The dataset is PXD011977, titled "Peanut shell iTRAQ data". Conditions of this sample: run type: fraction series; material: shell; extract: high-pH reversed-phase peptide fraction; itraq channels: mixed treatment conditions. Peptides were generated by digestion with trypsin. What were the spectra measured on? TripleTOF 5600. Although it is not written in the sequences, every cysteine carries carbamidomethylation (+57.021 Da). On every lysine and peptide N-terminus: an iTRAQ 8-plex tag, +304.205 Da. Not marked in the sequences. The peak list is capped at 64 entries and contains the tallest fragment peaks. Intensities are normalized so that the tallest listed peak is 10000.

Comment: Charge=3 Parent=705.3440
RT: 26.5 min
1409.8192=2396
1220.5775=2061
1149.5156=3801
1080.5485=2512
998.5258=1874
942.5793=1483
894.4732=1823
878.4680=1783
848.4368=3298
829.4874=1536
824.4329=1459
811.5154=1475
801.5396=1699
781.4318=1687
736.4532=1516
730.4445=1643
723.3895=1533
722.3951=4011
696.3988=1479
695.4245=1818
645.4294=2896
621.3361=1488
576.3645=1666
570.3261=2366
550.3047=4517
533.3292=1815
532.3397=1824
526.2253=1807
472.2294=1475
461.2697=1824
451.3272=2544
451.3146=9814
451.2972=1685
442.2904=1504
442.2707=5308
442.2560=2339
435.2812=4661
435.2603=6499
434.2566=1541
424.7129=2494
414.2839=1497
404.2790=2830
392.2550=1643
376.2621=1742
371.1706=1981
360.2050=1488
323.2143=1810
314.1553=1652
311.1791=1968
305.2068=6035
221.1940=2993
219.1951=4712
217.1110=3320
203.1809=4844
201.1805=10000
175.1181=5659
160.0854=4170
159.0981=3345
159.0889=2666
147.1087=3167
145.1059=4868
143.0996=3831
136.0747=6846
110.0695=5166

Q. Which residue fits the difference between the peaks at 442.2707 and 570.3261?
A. The distance between the peaks is 128.0554, which fits the residue mass of glutamine (Q), 128.0586.

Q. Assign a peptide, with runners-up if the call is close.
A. HQYDWDAATTAN(+0.98)FLR
Probability: 98%

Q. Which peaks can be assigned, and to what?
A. 110.0695 = Imm-H | 136.0747 = Imm-Y | 159.0889 = Imm-W | 175.1181 = y1 | 414.2839 = a1 | 424.7129 = b4++ | 442.2707 = b1 | 550.3047 = y4 | 570.3261 = b2 | 621.3361 = y5 | 722.3951 = y6 | 848.4368 = b4 | 894.4732 = y8 | 1080.5485 = y10 | 1149.5156 = b6 | 1220.5775 = b7

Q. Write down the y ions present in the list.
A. y1, y4, y5, y6, y8 and y10.

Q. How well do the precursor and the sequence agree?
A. The error is -3.3 ppm, given a calculated m/z of 705.3463.

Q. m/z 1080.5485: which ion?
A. The signal at m/z 1080.5485 is annotated y10: the last 10 residues (DAATTANFLR), charge 1+.

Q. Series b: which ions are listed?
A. b1, b2, b4, b6 and b7.